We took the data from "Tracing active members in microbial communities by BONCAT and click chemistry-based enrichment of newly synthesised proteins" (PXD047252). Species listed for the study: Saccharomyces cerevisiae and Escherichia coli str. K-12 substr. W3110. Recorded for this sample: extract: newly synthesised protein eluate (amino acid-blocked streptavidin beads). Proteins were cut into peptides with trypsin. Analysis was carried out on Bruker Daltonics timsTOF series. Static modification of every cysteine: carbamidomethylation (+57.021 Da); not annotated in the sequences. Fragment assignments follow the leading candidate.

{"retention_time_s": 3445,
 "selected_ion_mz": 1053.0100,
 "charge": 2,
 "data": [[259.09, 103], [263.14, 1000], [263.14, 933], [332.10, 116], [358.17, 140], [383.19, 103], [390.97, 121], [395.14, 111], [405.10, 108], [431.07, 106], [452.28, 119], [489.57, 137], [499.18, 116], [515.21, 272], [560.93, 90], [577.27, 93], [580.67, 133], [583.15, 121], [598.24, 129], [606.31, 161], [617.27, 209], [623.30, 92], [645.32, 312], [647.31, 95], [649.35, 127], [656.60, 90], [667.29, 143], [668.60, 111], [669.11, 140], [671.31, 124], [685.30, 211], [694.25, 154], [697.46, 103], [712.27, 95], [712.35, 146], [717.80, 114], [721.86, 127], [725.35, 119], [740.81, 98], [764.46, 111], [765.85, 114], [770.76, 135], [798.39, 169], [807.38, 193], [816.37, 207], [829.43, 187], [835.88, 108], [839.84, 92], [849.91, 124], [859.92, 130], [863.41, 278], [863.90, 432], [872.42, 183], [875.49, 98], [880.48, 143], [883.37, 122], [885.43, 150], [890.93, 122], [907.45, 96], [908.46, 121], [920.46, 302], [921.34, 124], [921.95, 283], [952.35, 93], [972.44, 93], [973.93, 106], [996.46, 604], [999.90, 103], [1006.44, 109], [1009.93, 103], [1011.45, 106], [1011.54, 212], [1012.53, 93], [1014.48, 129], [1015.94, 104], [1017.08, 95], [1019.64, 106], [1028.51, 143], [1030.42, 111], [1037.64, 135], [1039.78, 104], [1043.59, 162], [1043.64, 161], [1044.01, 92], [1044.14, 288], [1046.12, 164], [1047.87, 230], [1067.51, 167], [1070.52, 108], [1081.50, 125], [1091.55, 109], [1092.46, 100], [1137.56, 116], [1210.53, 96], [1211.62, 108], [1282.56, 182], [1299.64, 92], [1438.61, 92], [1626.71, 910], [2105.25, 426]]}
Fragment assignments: 263.14 y2+, 907.45 y8+, 1091.55 y10+, 259.09 b2+, 515.21 b4+, 685.30 b6+, 1014.48 b9+, 1299.64 b12+, 667.29 b6-H2O+, 883.37 b8-H2O+, 996.46 b9-H2O+, 1067.51 b10-H2O+, 1044.01 prec-H2O++
Candidate sequences: {"EEQQVAESIALTDDTLVPF": 0.85}
PTMs: none
Molecular formula: C92H145N21O35
Calculated mass: 2104.0212 Da
Intensity explained: 18%
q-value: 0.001
Measured neutral mass: 2104.005 Da